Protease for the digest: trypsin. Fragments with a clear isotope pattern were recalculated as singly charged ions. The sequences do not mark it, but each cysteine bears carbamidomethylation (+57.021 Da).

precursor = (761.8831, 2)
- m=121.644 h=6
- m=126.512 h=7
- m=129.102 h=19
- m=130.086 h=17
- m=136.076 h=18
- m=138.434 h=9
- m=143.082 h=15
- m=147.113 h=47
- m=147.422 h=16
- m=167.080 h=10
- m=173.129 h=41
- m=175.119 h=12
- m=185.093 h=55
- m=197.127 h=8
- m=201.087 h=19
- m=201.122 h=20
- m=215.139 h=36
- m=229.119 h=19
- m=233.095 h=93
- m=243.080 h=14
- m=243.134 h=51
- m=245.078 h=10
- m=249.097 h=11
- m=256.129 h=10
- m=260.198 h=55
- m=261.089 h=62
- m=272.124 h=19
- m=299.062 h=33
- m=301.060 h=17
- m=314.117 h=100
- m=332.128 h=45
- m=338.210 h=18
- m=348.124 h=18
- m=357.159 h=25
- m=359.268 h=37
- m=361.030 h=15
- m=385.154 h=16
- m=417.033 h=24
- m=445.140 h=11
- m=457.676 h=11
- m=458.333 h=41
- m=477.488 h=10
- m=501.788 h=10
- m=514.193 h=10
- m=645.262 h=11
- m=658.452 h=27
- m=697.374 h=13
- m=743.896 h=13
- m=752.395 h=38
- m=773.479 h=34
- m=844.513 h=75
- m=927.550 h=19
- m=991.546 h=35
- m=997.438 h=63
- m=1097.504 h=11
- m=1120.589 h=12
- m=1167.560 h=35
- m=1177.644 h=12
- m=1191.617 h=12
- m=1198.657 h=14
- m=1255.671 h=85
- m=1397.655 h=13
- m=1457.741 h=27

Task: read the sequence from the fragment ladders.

The precursor at m/z 761.8831, charge 2+, has a neutral mass of 1521.752 Da.

y ladder (C-terminus first), start = water + proton (19.018):
y1 147.113: +128.095 = K
y2 260.198: +113.085 = L/I
y3 359.268: +99.070 = V
y4 458.333: +99.065 = V
y6 658.452: +200.119 = tentatively L/I + S, or T + V, order unknown
y7 773.479: +115.027 = D
y8 844.513: +71.034 = A
y9 991.546: +147.033 = M(+15.99)
y10 1120.589: +129.043 = E
y11 1191.617: +71.028 = A
What remains between the final y ion and the whole peptide (MH+)? 331.14 = a gap (residues unknown)

b ladder, read from the N-terminal end, beginning with a proton (1.007):
b2 261.089: +260.082 = tentatively E + M, order unknown
b3 332.128: +71.039 = A

Together the steps give [260.082]AAEM(ox)AD[200.119]VVLK, with each open stretch written as its mass. L is written for L/I.

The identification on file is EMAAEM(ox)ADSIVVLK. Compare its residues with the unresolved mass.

- EM: calculated 260.083, observed 260.082
- SI: calculated 200.116, observed 200.119
Total: 1521.742 Da calculated, 1521.752 Da from the precursor.

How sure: probable, 90%
Peak assignments:
129.102	y1-H2O
130.086	y1-NH3
143.082	int AA
147.113	y1
173.129	int SI-CO
201.087	int AE
201.122	int SI
233.095	a2
243.080	b2-H2O
260.198	y2
261.089	b2
272.124	int AAE
314.117	b3-H2O
332.128	b3
348.124	int AEM(ox)
359.268	y3
385.154	b4-H2O
458.333	y4
514.193	b5-H2O
658.452	y6
773.479	y7
844.513	y8
927.550	y9-CH4SO
991.546	y9
1120.589	y10
1191.617	y11